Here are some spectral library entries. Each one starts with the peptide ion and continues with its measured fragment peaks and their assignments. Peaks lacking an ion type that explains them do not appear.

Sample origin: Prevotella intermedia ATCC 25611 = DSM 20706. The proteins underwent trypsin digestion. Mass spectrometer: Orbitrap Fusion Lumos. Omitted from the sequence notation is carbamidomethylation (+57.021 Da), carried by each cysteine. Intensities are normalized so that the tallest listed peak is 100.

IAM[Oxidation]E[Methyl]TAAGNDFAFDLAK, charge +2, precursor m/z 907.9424
```
* 120.080 ... 41 F immonium
* 129.102 ... 76 y1-18
* 130.086 ... 27 y1-17
* 147.113 ... 48 y1
* 185.128 ... 51 b2
* 201.123 ... 67 y2-17
* 218.150 ... 36 y2
* 268.165 ... 28 b3-64
* 331.235 ... 34 y3
* 332.164 ... 73 b3
* 334.140 ... 40 int DFA
* 362.138 ... 27 int AM[Oxidation]E[Methyl]
* 446.261 ... 62 y4
* 593.330 ... 55 y5
* 664.367 ... 38 y6
* 811.434 ... 43 y7
* 926.462 ... 26 y8
* 1097.526 ... 86 y10
* 1168.563 ... 85 y11
* 1239.599 ... 100 y12
* 1340.649 ... 51 y13
* 1483.714 ... 32 y14
```
Match confidence: 90%

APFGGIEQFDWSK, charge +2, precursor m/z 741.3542
```
* 101.071 ... 9 Q immonium
* 102.055 ... 10 E immonium
* 120.081 ... 77 F immonium
* 129.102 ... 100 y1-18
* 130.086 ... 21 y1-17
* 141.102 ... 40 a2
* 143.118 ... 11 int GI-28
* 147.113 ... 41 y1
* 159.092 ... 32 W immonium
* 169.097 ... 38 b2
* 171.113 ... 17 int GI
* 215.139 ... 11 int IE-28
* 217.134 ... 27 int PF-28
* 228.134 ... 9 int GGI
* 234.145 ... 25 y2
* 243.134 ... 8 int IE
* 245.130 ... 12 int PF
* 359.172 ... 9 int PFGG
* 420.225 ... 17 y3
* 535.252 ... 9 y4
* 682.320 ... 12 y5
* 705.838 ... 15 y12^2
* 706.337 ... 15 y12^2 iso1
* 792.362 ... 10 y6-18
* 793.358 ... 14 y6-17
* 810.377 ... 9 y6
* 939.422 ... 16 y7
* 1109.529 ... 14 y9
* 1166.550 ... 47 y10
* 1313.619 ... 24 y11
```
Match confidence: 99%

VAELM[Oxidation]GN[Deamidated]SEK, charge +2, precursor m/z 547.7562
```
* 84.081 ... 9 K-17 immonium
* 86.097 ... 100 L/I immonium
* 102.055 ... 5 E immonium
* 129.103 ... 26 y1-18
* 130.087 ... 6 y1-17
* 143.119 ... 32 a2
* 147.114 ... 13 y1
* 171.114 ... 32 b2
* 258.147 ... 4 y2-18
* 300.157 ... 8 b3
* 363.191 ... 7 y3
* 398.184 ... 5 y7^2
* 478.216 ... 4 y4
* 535.240 ... 18 y5
* 560.280 ... 4 b5
* 618.278 ... 5 y6-64
* 682.273 ... 7 y6
* 731.363 ... 7 y7-64
* 795.361 ... 17 y7
* 860.409 ... 6 y8-64
* 924.409 ... 18 y8
* 931.447 ... 7 y9-64
* 995.446 ... 11 y9
```
Match confidence: 98%

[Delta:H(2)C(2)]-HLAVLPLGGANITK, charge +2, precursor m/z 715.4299
```
* 110.071 ... 20 H immonium
* 129.102 ... 24 y1-18
* 130.086 ... 9 y1-17
* 136.087 ... 32 a1
* 147.113 ... 19 y1
* 164.082 ... 81 b1
* 183.149 ... 5 int LP-28
* 211.144 ... 5 int LP
* 215.139 ... 5 int IT
* 230.149 ... 4 y2-18
* 248.160 ... 25 y2
* 249.171 ... 29 a2
* 277.166 ... 93 b2
* 284.197 ... 7 int LAV
* 320.208 ... 6 a3
* 325.187 ... 5 int PLGG
* 348.203 ... 65 b3
* 361.243 ... 5 y3
* 396.224 ... 6 int PLGGA
* 414.260 ... 5 b8^2
* 419.276 ... 18 a4
* 442.771 ... 12 b9^2
* 447.271 ... 76 b4
* 475.287 ... 12 y4
* 510.267 ... 16 int PLGGAN
* 532.361 ... 6 a5
* 560.355 ... 54 b5
* 603.346 ... 9 y6
* 660.366 ... 19 y7
* 770.489 ... 7 b7
* 852.493 ... 6 y9-18
* 853.481 ... 8 y9-17
* 870.503 ... 100 y9
* 884.533 ... 8 b9
* 955.570 ... 8 b10
* 983.587 ... 35 y10
* 1069.612 ... 23 b11
* 1082.655 ... 20 y11
* 1153.691 ... 56 y12
* 1182.696 ... 5 b12
* 1266.773 ... 11 y13
```
Match confidence: 85%